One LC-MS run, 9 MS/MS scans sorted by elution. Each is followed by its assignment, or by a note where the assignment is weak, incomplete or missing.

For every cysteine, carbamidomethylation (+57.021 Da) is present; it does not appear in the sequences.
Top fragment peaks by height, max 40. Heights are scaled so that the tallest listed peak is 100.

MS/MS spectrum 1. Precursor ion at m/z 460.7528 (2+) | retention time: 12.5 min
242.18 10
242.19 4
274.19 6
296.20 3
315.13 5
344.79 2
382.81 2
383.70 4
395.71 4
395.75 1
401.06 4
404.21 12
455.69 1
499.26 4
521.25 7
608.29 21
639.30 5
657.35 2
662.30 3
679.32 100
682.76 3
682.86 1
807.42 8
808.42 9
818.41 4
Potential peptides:
  LKASCSVR (99%)
PTMs: only the fixed ones | Error: +0.1 ppm | Matched intensity: 72%
Fragment annotation:
b2: 242.19
y2: 274.19
b3-NH3: 296.20
y7 2+: 404.21
y4: 521.25
y5: 608.29
y6-NH3: 662.30
y6: 679.32
y7: 807.42

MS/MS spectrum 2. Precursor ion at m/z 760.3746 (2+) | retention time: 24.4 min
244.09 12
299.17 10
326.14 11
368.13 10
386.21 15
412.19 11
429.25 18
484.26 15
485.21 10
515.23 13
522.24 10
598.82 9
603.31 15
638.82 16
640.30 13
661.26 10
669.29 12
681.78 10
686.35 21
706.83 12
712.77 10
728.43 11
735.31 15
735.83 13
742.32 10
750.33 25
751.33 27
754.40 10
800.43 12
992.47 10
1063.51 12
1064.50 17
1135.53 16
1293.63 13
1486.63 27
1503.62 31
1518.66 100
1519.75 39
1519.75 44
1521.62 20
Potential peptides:
  INASAAELM(ox)AEQQK (90%)
PTMs: oxidation on M9 | Error: -0.1 ppm | Matched intensity: 19%
Fragment annotation:
b3: 299.17
b4: 386.21
y5: 603.31
b7-NH3: 640.30
y6-CH4SO: 686.35
y8: 992.47
y9: 1063.51
precursor: 1519.75

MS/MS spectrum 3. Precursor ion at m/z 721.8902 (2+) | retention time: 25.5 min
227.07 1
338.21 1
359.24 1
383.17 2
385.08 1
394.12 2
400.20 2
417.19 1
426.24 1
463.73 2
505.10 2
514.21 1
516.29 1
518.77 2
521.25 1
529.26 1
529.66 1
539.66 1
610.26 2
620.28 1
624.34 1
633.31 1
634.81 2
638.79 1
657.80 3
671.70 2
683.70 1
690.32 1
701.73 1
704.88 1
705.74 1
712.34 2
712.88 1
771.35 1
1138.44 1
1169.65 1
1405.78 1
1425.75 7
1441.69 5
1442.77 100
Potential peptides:
  RQDGSPALTIASAR (60%)
  something else (40%)
Fragment annotation:
b3-NH3: 383.17
b3: 400.20
b9 2+: 463.73
b7: 712.34
precursor-H2O 2+: 712.88
precursor: 1442.77

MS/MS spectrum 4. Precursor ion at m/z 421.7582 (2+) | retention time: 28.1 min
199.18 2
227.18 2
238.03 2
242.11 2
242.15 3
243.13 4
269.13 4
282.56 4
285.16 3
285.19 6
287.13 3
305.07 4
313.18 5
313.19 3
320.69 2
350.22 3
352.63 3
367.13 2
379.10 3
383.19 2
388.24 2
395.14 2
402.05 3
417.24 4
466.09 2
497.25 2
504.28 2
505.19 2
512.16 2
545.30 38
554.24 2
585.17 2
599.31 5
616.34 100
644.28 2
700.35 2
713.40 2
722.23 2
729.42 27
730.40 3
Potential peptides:
  LLAGALER (99%)
PTMs: none | Error: -0.4 ppm | Matched intensity: 71%
Fragment annotation:
a2: 199.18
b2: 227.18
int. LAG: 242.15
int. LE: 243.13
y2-NH3: 287.13
y3: 417.24
y5: 545.30
y6-NH3: 599.31
y6: 616.34
y7: 729.42

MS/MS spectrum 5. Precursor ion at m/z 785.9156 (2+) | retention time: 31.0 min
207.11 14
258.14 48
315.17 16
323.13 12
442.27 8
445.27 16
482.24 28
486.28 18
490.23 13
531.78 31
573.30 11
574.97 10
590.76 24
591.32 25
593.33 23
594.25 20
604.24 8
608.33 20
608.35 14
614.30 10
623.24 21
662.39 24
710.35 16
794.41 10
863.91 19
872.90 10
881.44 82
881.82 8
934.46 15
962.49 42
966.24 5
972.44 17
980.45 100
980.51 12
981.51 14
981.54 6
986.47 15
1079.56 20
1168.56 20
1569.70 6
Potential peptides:
  SFEKVVSADYQGLK (90%)
PTMs: none | Error: +8.1 ppm | Matched intensity: 38%
Fragment annotation:
a2: 207.11
y4: 445.27
b9 2+: 482.24
y10-NH3 2+: 531.78
b5-H2O: 573.30
b5: 591.32
y5: 608.35
y7: 794.41
y8: 881.44
y9-H2O: 962.49
y9: 980.51
y9 M+1: 981.51
y10: 1079.56

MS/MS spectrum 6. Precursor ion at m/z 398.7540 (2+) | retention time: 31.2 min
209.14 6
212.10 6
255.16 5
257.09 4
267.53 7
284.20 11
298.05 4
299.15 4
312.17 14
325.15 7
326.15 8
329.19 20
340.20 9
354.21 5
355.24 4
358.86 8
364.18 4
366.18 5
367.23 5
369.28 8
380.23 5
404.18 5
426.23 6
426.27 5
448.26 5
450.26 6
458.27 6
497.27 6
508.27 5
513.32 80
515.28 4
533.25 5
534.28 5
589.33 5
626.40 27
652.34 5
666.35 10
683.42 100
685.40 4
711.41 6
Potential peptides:
  IGLLAPGR (95%)
PTMs: none | Error: -4.0 ppm | Matched intensity: 58%
Fragment annotation:
b3: 284.20
y3-NH3: 312.17
y3: 329.19
int. GLLA: 355.24
y5: 513.32
y6: 626.40
y7: 683.42

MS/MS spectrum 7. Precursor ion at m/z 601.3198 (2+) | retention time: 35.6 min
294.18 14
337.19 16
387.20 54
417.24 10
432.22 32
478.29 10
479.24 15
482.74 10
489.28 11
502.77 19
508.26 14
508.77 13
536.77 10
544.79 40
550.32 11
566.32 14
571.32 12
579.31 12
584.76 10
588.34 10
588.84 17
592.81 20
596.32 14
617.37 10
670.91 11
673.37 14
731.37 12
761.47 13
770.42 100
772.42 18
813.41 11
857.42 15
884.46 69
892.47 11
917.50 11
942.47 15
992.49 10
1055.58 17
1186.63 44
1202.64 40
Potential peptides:
  FGLNPNGIVDR (90%)
PTMs: none | Error: -0.1 ppm | Matched intensity: 32%
Fragment annotation:
y6 2+: 337.19
b4: 432.22
precursor-NH3 2+: 592.81
y6: 673.37
y7: 770.42
b8: 813.41
y8: 884.46

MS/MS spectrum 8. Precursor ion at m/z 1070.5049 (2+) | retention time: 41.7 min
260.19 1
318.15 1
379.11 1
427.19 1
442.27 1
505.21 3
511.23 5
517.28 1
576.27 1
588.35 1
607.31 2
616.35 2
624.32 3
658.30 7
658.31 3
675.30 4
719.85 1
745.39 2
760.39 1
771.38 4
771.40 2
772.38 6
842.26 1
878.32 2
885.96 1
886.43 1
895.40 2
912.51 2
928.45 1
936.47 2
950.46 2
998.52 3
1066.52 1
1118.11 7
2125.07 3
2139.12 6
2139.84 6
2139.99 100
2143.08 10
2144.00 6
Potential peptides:
  IEMHFLPDVYVTCDICK (90%)
PTMs: only the fixed ones | Error: +5.3 ppm | Matched intensity: 55%
Fragment annotation:
b4: 511.23
b5: 658.30
b6: 771.38
y7: 895.40
precursor: 2139.99

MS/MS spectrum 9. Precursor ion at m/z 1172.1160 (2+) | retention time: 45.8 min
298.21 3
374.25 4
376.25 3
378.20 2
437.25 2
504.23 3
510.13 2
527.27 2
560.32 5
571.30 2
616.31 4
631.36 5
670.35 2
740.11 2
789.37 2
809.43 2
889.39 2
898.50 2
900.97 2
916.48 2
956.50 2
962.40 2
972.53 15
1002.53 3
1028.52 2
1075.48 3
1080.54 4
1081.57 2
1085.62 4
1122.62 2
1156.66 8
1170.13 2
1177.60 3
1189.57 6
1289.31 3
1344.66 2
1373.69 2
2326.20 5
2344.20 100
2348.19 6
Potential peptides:
  LALSCANGTDAIALPLMAWGIGK (90%)
PTMs: only the fixed ones | Error: +2.0 ppm | Matched intensity: 21%
Fragment annotation:
b3: 298.21
y4: 374.25
b5-H2O: 527.27
y5: 560.32
b6: 616.31
y6: 631.36
y9: 972.53
y10: 1085.62
y11: 1156.66

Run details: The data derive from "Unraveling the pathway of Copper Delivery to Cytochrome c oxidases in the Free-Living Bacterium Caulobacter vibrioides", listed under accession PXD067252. Sample origin: Caulobacter vibrioides NA1000. Recorded for this sample: strain: NA1000; material: whole cells. enzyme=trypsin. The peptides were measured on timsTOF Pro.